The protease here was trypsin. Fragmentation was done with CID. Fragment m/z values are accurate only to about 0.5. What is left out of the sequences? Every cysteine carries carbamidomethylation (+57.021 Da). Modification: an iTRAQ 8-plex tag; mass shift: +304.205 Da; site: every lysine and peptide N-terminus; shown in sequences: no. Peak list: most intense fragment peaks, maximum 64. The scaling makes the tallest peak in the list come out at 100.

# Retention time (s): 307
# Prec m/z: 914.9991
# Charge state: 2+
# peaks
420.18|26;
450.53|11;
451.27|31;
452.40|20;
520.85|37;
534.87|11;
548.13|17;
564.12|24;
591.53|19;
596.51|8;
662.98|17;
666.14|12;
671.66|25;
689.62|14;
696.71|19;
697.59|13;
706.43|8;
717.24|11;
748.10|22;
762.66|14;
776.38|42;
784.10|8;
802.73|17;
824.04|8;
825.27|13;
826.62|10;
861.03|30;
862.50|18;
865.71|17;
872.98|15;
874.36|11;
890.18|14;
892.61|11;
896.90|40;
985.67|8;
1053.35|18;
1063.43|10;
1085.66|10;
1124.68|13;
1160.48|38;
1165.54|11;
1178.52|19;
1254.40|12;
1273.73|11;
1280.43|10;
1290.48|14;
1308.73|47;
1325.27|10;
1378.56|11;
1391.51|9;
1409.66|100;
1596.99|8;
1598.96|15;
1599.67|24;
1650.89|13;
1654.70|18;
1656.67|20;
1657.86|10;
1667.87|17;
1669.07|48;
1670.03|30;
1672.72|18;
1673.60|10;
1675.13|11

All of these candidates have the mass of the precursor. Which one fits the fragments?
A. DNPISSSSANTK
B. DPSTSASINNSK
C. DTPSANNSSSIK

Option: C; peptide: DTPSANNSSSIK.

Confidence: 0.99
Explained peaks: y1 at 451.27; y8 at 1124.68; y10 at 1308.73; y11 at 1409.66; b1 at 420.18; b5 at 776.38; b9 at 1178.52; b11 at 1378.56; b9-H2O at 1160.48